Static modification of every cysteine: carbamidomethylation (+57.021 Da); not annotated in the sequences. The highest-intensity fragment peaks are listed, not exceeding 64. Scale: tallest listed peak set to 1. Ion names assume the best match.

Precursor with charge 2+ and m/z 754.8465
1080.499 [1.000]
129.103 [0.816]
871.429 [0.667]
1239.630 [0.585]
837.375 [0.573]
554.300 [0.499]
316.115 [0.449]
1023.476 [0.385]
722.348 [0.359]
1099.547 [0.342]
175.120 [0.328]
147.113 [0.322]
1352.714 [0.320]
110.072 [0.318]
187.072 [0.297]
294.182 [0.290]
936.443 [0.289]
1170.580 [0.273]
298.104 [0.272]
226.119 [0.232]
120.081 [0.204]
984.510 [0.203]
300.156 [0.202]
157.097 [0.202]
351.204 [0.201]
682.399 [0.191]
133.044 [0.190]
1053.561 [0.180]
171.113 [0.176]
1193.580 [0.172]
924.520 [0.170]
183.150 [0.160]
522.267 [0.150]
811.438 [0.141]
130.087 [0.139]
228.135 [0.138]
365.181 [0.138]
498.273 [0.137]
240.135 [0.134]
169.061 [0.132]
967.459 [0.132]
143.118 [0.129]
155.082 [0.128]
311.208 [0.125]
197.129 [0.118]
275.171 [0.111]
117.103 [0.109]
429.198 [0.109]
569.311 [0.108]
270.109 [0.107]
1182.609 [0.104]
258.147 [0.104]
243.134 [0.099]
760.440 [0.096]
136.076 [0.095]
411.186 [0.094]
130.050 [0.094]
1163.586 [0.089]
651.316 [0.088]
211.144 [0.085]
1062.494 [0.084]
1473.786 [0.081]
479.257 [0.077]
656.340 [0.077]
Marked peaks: 1080.499 y10; 837.375 y7; 316.115 b3; 1023.476 y9; 722.348 y6; 175.120 y1; 187.072 b2; 936.443 y8; 298.104 b3-H2O; 120.081 imm(F); 300.156 internal GEL; 1193.580 y11; 522.267 y4; 240.135 internal LGS-H2O; 169.061 b2-H2O; 429.198 b4; 258.147 internal LGS; 411.186 b4-H2O; 651.316 y5; 1062.494 y10-H2O
Rank 1: EGELGSVDAEFAER
Chance of being right: 99%
Modified residues: none
Calculated mass: 1507.6791 Da
Precursor mass error: -0.4 ppm
Share of listed intensity explained: 38%
Cleavages seen: 10 of 13
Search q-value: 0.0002
Protein match: Molecular chaperone Hsp90 (SRIMR7_16025, A0ABY3Z5E6)
Neutral mass: 1507.678 Da

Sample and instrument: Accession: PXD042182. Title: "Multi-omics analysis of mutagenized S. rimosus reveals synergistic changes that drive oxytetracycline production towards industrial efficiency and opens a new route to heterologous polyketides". Source organism: Streptomyces rimosus subsp. rimosus. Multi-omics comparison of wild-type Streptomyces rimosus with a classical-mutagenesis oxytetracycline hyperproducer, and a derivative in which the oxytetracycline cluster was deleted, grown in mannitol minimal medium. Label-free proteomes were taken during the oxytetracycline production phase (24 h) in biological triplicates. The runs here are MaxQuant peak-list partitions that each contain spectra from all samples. Experimental condition: material: cells. Cleavage enzyme: trypsin. Mass spectrometer used: Q Exactive HF. These are deconvoluted peaks, so an ion of higher charge, the precursor included, can appear at its 1+ m/z.